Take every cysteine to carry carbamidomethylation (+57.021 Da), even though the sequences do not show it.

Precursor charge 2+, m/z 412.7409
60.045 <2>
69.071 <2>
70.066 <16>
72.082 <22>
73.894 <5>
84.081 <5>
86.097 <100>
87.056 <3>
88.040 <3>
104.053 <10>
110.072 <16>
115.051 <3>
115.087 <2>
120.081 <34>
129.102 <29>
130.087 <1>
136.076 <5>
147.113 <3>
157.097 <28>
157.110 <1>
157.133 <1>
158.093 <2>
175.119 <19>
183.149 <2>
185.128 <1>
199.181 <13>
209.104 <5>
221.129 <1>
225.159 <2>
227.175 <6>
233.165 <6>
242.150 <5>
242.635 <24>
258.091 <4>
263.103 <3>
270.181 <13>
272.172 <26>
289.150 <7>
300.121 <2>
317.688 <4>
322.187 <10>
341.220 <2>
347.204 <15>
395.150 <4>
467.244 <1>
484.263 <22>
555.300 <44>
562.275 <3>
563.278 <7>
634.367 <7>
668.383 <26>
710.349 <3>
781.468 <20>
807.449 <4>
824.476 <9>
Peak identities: 175.119 (y1); 347.204 (y3); 484.263 (y4); 242.635 (y4^2+); 555.300 (y5); 668.383 (y6); 157.097 (b1); 270.181 (b2); 341.220 (b3); 157.110 (y1-H2O); 158.093 (y1-NH3); 129.102 (a1); 824.476 (p); 157.133 (internal LA-CO); 185.128 (internal LA); 209.104 (internal AH); 322.187 (internal LAH); 86.097 (immonium L/I); 110.072 (immonium H)
What it could be:
#1 [+43.0058]-LLAHATR (confidence 0.85)
#2 none of these (confidence 0.15)
Mods: carbamylation on the N-terminus
Molecular formula: C35H61N13O10
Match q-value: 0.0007
Precursor neutral mass: 823.467 Da

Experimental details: Source organism: Nematostella vectensis. Proteins were digested with trypsin. Acquisition instrument: Q Exactive. Charge deconvolution was applied to those fragments whose charge was readable.